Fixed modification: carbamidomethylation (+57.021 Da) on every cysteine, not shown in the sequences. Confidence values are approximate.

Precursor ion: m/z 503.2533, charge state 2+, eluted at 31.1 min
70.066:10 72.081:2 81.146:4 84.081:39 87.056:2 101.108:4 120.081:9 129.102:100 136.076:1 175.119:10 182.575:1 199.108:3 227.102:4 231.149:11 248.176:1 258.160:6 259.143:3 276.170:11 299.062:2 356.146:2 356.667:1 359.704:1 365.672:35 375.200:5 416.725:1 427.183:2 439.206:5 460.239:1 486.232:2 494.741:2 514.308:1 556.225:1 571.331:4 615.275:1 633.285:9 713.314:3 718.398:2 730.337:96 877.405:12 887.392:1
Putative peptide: KFPEEAER (firm, 99%)
PTMs: none
Intensity explained: 67%
Bonds covered: 5 of 7
Organism: Segatella baroniae
Precursor neutral mass: 1004.492 Da
Residues whose order the peaks leave open: A6-E7
Peak identities: P immonium (70.066) | K-NH3 immonium (84.081) | a(1) (101.108) | F immonium (120.081) | y(1) (175.119) | int PE-CO (199.108) | int PE (227.102) | a(2) (248.176) | b(2)-H2O (258.160) | b(2)-NH3 (259.143) | b(2) (276.170) | int PEE (356.146) | y(6)-H2O^2+ (356.667) | y(6)^2+ (365.672) | y(3) (375.200) | int PEEA (427.183) | y(7)^2+ (439.206) | y(4)-H2O (486.232) | precursor-NH3^2+ (494.741) | int PEEAE (556.225) | y(5)-H2O (615.275) | y(5) (633.285) | y(6)-NH3 (713.314) | y(6) (730.337) | y(7) (877.405)

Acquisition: Taxonomy: Segatella baroniae B14. Experimental condition: strain: B14; material: cells; medium: M2-B. The proteins underwent trypsin digestion. Which instrument and fragmentation? Q Exactive HF and HCD.